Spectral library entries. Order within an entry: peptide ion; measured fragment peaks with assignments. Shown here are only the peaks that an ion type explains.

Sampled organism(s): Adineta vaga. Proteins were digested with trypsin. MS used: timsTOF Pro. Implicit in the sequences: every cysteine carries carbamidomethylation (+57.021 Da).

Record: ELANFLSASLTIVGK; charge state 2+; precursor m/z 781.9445
[243.1345,5.7] b2,[303.2027,14.8] y3,[314.1706,9.0] b3
[410.2060,10.4] b4-H2O,[416.2898,12.9] y4,[428.2130,12.8] b4
[517.3353,12.4] y5,[547.2860,15.7] a5,[575.2849,36.4] b5
[630.4210,10.7] y6,[670.3579,6.6] b6-H2O,[688.3655,16.1] b6
[717.4534,26.6] y7,[788.4882,33.3] y8,[875.5192,100.0] y9
[988.6044,75.1] y10,[1135.6746,25.8] y11,[1249.7170,8.2] y12
[1320.7544,11.4] y13
Chance of being right: 99%

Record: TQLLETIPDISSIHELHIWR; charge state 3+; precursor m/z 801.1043
[230.1151,23.1] b2,[343.1981,49.0] b3,[456.2870,13.4] b4
[474.2834,8.3] y3,[567.3168,17.1] b5-H2O,[585.3254,14.3] b5
[611.3408,19.5] y4,[668.3528,11.3] b6-H2O,[724.4217,12.9] y5
[853.4691,16.8] y6,[990.5242,33.8] y7,[1190.6498,12.6] y9
[1715.9186,65.0] y14,[1799.9644,11.6] y15-NH3,[1816.9698,66.8] y15
[1928.0017,29.4] b17,[1946.0131,100.0] y16,[2041.0968,10.1] b18
[2059.0940,97.0] y17,[2172.1812,82.5] y18,[2283.2183,17.2] y19-NH3
Chance of being right: 98%

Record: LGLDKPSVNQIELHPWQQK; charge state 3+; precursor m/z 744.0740
[386.2074,1.6] y3-NH3,[399.2254,4.6] b4,[509.3124,1.8] b5-H2O
[526.2652,1.7] internal PSVNQ,[527.3198,4.1] b5,[639.3448,2.2] b12-NH3++
[669.3369,2.1] y5-NH3,[686.3637,27.3] y5,[711.4036,1.7] b7
[810.4756,2.0] b8,[823.4238,8.8] y6,[843.4390,2.8] y14-H2O++
[924.5141,3.3] b9,[936.5045,4.5] y7,[1052.5739,9.4] b10
[1065.5477,7.9] y8,[1165.6604,2.6] b11,[1178.6293,2.3] y9
[1294.7065,4.0] b12,[1407.7831,1.6] b13,[1420.7410,2.9] y11
[1516.8550,2.5] a14,[1544.8434,5.2] b14,[1686.8715,3.9] y14-NH3
[1703.8901,26.5] y14,[1928.0468,2.1] a17,[1947.0096,7.6] y16
[1956.0326,4.5] b17,[2060.0896,12.1] y17,[2084.0935,4.2] b18
[2100.0986,1.6] y18-NH3,[2117.1184,12.5] y18,[2230.2063,100.0] precursor
Chance of being right: 99%